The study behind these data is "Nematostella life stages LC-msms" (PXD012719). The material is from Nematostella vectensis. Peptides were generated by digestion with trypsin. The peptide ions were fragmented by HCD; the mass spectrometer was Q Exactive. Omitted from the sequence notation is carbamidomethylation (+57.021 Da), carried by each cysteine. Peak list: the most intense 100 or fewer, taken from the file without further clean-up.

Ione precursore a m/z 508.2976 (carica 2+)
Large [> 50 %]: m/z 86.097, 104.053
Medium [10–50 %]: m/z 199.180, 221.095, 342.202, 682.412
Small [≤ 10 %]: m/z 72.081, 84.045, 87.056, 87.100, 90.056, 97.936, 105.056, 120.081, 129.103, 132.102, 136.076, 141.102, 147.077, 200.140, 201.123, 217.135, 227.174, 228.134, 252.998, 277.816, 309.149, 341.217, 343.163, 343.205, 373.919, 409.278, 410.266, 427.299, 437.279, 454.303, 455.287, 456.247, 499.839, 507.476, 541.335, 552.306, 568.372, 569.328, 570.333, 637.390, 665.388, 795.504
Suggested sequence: ILDLINLMA
Confidence: confident
Theoretical neutral mass: 1014.5784 Da
Precursor mass error: +2.3 ppm
Explained intensity: 77%
Cleavages seen: 7 of 8
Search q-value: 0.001
Observed mass: 1014.581 Da
Order not fixed by the main ion series: none
Fragment ions: 86.097 = immonium L/I | 87.056 = immonium N | 87.100 = immonium L/I+i | 90.056 = y1 | 104.053 = immonium M | 105.056 = immonium M+i | 199.180 = a2 | 200.140 = IN-CO internal | 221.095 = y2 | 227.174 = b2 | 228.134 = IN internal | 341.217 = LIN internal | 342.202 = b3 | 343.205 = b3+i | 437.279 = b4-H2O | 454.303 = LINL internal | 455.287 = b4 | 456.247 = DLIN internal | 568.372 = b5 | 665.388 = b6-NH3 | 682.412 = b6 | 795.504 = b7